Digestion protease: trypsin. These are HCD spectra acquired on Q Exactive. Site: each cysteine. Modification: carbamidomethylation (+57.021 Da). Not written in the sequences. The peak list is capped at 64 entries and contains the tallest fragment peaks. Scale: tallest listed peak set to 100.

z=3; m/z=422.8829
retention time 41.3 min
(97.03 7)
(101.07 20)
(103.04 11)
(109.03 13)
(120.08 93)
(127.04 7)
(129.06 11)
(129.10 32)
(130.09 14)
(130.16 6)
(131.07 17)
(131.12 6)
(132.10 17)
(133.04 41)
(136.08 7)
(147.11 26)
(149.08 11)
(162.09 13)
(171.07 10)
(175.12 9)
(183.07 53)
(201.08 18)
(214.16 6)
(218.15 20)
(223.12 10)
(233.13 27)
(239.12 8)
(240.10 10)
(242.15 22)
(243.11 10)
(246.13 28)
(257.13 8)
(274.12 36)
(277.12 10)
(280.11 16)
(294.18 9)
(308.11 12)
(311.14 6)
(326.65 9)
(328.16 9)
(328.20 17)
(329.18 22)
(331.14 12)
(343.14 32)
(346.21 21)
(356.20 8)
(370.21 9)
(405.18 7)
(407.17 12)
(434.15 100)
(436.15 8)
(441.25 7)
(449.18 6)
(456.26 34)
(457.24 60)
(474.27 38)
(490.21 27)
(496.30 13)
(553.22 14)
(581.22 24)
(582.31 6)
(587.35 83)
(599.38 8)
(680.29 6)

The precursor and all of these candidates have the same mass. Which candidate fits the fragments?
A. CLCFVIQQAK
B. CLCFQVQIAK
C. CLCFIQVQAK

Option A.

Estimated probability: 99%
Ions assigned: y1 = 147.11; y2 = 218.15; y3 = 346.21; y4 = 474.27; y5 = 587.35; y5^2+ = 294.18; b2 = 274.12; b3 = 434.15; b4 = 581.22; b5 = 680.29; y1-H2O = 129.10; y1-NH3 = 130.09; y3-H2O = 328.20; y3-NH3 = 329.18; y4-H2O = 456.26; y4-NH3 = 457.24; a1 = 133.04; a2 = 246.13; int(IQ-CO) = 214.16; int(IQ) = 242.15; int(QQ) = 257.13; int(CF-CO) = 280.11; int(CF) = 308.11; int(QQA) = 328.16; int(IQQ) = 370.21; int(CFV) = 407.17; int(IQQA) = 441.25; imm. Q = 101.07; imm. F = 120.08